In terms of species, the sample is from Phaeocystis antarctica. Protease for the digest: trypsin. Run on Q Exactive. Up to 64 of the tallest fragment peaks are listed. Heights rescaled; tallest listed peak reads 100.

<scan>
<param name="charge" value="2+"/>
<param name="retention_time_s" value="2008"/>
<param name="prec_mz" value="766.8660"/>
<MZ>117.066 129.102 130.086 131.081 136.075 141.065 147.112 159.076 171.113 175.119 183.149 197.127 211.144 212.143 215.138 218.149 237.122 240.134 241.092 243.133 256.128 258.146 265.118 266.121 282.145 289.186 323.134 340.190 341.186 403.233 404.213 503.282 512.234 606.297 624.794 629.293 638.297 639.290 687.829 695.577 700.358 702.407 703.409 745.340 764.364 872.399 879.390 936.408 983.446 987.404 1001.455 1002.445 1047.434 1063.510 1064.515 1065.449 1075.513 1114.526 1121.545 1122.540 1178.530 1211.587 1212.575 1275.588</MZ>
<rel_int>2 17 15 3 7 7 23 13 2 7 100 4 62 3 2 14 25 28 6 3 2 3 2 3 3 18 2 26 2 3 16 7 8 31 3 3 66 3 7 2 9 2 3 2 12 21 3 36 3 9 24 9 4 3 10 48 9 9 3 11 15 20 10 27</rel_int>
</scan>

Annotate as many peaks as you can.
147.112: y1
218.149: y2
289.186: y3
404.213: y4
503.282: y5
764.364: y7
879.390: y8
936.408: y9
1065.449: y10
1178.530: y11
1275.588: y12
638.297: y12^2
687.829: y13^2
159.076: b2
258.146: b3
129.102: y1-H2O
130.086: y1-NH3
700.358: y7-CH4SO
1001.455: y10-CH4SO
1047.434: y10-H2O
1211.587: y12-CH4SO
606.297: y12-CH4SO^2
629.293: y12-H2O^2
141.065: b2-H2O
240.134: b3-H2O
131.081: a2
183.149: int(PL-CO)
197.127: int(VP)
211.144: int(PL)
215.138: int(LE-CO)
243.133: int(LE)
512.234: int(PLEGD)

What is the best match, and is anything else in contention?
ASVPLEGDNM(ox)VDAAK
Chance of being right: 0.99

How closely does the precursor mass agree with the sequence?
Theoretical m/z 766.8667; mass error -0.9 ppm.

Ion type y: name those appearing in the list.
y1, y2, y3, y4, y5, y7, y8, y9, y10, y11, y12 and y13.

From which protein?
Uncharacterized protein (PANT1444_LOCUS14350, A0A7S0EX36), residues 237 to 251.